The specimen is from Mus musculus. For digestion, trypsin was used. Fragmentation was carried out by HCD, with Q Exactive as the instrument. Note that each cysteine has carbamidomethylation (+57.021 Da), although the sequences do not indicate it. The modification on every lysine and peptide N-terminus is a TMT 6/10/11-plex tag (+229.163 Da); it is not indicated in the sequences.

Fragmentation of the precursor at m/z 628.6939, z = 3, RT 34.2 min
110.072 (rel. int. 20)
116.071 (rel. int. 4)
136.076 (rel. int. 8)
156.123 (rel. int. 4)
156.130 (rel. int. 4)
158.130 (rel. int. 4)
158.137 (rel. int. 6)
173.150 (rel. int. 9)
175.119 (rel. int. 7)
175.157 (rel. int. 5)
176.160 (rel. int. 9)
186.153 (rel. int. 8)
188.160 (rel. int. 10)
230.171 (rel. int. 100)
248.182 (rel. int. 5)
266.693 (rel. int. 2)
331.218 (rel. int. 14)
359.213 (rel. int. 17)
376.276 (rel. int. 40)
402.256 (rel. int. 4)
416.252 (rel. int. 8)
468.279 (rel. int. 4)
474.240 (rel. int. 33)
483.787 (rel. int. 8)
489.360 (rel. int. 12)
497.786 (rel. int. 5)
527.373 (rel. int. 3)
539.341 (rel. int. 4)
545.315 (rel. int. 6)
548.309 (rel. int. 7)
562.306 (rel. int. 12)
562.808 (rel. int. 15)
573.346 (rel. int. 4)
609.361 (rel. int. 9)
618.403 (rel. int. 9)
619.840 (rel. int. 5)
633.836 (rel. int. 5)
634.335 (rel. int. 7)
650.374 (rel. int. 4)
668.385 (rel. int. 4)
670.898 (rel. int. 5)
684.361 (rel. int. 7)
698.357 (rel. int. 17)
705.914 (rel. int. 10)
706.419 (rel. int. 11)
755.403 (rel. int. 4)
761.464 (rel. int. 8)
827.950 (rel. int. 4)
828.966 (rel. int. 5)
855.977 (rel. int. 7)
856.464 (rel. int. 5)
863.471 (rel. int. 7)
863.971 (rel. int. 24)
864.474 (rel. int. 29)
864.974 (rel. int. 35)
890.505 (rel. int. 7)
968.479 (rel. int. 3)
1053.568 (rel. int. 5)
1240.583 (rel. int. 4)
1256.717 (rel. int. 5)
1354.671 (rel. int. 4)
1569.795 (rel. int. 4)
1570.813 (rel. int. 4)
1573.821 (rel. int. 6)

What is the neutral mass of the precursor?
Result 1883.060 Da; calc: (m/z − 1.00728) × 3.

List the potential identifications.
EDKYEE[Methyl]EIK
Est. probability: 90%
Other possibilities: none in contention

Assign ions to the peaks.
376.276 -> y1+ +K, 489.360 -> y2+ +I, 618.403 -> y3+ +E, 761.464 -> y4+ +E[Methyl], 890.505 -> y5+ +E, 1053.568 -> y6+ +Y, 705.914 -> y7++ +K, 359.213 -> b1+ +E, 474.240 -> b2+ +D, 416.252 -> b3++ +K, 497.786 -> b4++ +Y, 562.306 -> b5++ +E, 633.836 -> b6++ +E[Methyl], 698.357 -> b7++ +E, 331.218 -> a1+, 650.374 -> int KYE, 136.076 -> immonium Y, 230.171 -> intact tag, 562.808 -> b5++ M+1, 634.335 -> b6++ M+1, 706.419 -> y7++ M+1

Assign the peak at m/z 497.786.
The ion at m/z 497.786 is b4++, corresponding to the first 4 residues (EDKY), charge 2+.

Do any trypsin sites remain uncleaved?
After K3; 1 in total.

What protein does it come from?
Tropomyosin beta chain (Tpm2, P58774), residues 218 to 226 (other genes whose proteins hold it: 4).